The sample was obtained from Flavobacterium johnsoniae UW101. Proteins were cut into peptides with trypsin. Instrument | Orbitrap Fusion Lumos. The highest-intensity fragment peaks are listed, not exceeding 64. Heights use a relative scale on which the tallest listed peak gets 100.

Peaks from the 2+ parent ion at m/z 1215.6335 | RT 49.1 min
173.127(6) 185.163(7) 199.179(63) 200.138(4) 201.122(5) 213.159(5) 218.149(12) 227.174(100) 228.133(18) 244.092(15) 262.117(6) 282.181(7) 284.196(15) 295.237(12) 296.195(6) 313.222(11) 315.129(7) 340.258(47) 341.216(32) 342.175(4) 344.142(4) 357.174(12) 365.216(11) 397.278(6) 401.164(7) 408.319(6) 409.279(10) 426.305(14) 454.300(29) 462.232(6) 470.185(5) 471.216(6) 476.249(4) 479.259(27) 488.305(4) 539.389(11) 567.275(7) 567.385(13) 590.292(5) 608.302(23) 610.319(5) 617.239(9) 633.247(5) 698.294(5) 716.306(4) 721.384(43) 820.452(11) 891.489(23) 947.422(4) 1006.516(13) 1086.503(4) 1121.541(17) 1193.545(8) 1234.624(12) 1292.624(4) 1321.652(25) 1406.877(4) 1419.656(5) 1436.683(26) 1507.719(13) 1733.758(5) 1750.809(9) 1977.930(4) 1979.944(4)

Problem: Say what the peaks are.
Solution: 185.163 -> internal-VL-CO, 199.179 -> a2+, 200.138 -> y2-H2O+, 201.122 -> y2-NH3+, 213.159 -> internal-VL, 218.149 -> y2+, 227.174 -> b2+, 228.133 -> internal-IN, 244.092 -> internal-NE, 262.117 -> internal-NF, 284.196 -> internal-LIG, 315.129 -> internal-NEA, 340.258 -> b3+, 341.216 -> internal-LIGG, 342.175 -> internal-GGIN, 344.142 -> internal-IDD, 357.174 -> internal-INE, 365.216 -> y3+, 397.278 -> internal-ILIG, 401.164 -> internal-DDAV, 462.232 -> y4-NH3+, 479.259 -> y4+, 539.389 -> a6+, 567.385 -> b6+, 590.292 -> y5-H2O+, 608.302 -> y5+, 721.384 -> y6+, 820.452 -> y7+, 891.489 -> y8+, 1006.516 -> y9+, 1121.541 -> y10+, 1234.624 -> y11+, 1321.652 -> y12+, 1419.656 -> y13-NH3+, 1436.683 -> y13+, 1507.719 -> y14+, 1750.809 -> y16+, 1977.930 -> y19+

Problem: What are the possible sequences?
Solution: LILIGGINEAN[Deamidated]SIDDAVLENFAK
Certainty: confident, 99%

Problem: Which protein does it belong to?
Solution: 2-succinyl-5-enolpyruvyl-6-hydroxy-3-cyclohexene-1-carboxylate synthase (menD, A5FG67), residues 212 to 234.